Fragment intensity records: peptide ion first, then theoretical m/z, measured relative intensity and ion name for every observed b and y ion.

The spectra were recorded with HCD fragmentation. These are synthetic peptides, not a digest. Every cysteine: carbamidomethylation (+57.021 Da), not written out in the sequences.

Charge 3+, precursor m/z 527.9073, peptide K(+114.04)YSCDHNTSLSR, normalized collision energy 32
136.0744 3 immonium Y
175.1190 4 y1
262.1510 3 y2
375.2350 5 y3
406.2085 4 b2
407.7119 12 y7(2+)
453.1822 5 b6(2+)
462.2671 14 y4
465.2254 5 y8(2+)
493.2405 2 b3
510.2036 4 b7(2+)
545.2407 11 y9(2+)
563.3148 25 y5
588.7567 100 y10(2+)
653.2712 1 b4
670.2884 55 y11(2+)
677.3577 31 y6
768.2981 3 b5
814.4166 8 y7
929.4435 6 y8
1089.4742 2 y9
1176.5062 3 y10

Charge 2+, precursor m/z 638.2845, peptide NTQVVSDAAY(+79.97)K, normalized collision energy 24
147.1128 3 y1
216.0979 19 b2
344.1565 31 b3
390.1425 7 y2
417.1757 2 y7(2+)
443.2249 42 b4
461.1796 5 y3
530.7392 17 y9(2+)
532.2167 9 y4
542.2933 14 b5
581.2630 25 y10(2+)
647.2437 13 y5
734.2756 67 y6
833.3441 100 y7
932.4125 64 y8
1060.4711 17 y9
1129.4562 2 b10
1161.5188 2 y10

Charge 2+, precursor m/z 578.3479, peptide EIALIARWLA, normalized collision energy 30
203.1390 7 y2
243.1339 37 b2
314.1711 42 b3
365.2239 4 y6(2+)
389.2183 3 y3
427.2551 16 b4
540.3392 3 b5
545.3195 12 y4
616.3566 92 y5
729.4406 100 y6
767.4774 11 b7
842.5247 45 y7
913.5618 95 y8
953.5567 19 b8

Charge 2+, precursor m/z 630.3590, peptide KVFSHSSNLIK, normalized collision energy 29
147.1128 100 y1
228.1707 12 b2
260.1969 42 y2
444.2221 15 b8(2+)
500.7642 69 b9(2+)
516.7773 71 y9(2+)
557.3062 19 b10(2+)
566.3115 52 y10(2+)
599.3300 29 b5
661.3879 31 y6
798.4468 33 y7
885.4789 54 y8
887.4370 35 b8
1000.5211 60 b9
1032.5472 90 y9
1113.6051 50 b10
1131.6157 60 y10